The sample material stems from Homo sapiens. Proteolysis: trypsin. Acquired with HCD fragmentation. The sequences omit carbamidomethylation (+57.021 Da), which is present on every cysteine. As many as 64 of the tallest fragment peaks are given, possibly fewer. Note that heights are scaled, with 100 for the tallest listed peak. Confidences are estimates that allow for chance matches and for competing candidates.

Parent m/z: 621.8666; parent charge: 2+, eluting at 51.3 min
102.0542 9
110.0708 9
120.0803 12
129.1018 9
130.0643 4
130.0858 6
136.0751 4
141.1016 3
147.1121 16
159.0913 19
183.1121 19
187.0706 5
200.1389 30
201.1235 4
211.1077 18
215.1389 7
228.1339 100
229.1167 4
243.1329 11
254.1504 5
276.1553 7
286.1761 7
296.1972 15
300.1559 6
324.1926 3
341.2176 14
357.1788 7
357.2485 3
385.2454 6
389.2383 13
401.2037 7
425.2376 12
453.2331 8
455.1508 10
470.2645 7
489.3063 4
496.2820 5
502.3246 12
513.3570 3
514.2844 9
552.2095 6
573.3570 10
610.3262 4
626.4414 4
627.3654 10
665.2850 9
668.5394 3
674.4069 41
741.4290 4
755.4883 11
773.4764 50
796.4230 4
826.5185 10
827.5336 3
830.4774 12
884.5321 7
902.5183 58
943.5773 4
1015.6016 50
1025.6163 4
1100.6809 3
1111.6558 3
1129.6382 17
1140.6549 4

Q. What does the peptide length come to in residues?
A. A total of 11 residues.

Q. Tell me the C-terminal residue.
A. Lysine (K).

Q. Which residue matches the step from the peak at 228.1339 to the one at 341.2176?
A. It works out to 113.0837, which fits leucine or isoleucine (L/I) (residue mass 113.0841).

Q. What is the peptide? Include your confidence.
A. LNLEVTALIEK
Probability correct: 99%
Alternatives: nothing close

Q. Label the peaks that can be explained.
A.
228.13 → b(2)+
902.52 → y(8)+
773.48 → y(7)+
1015.60 → y(9)+
674.41 → y(6)+
200.14 → a(2)+
183.11 → internal VT-H2O
211.11 → b(2)-NH3+
1129.64 → y(10)+
147.11 → y(1)+
341.22 → b(3)+
389.24 → y(3)+
502.32 → y(4)+
243.13 → internal LE
573.36 → y(5)+
102.05 → imm. E
129.10 → y(1)-H2O+
453.23 → b(4)-NH3+
357.18 → internal NLE
276.16 → y(2)+
215.14 → internal LE-CO
401.20 → internal EVTA
286.18 → internal TAL
470.26 → b(4)+
130.09 → y(1)-NH3+
385.25 → internal VTAL
201.12 → internal VT
229.12 → internal EV
324.19 → b(3)-NH3+

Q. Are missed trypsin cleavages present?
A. Count: 0.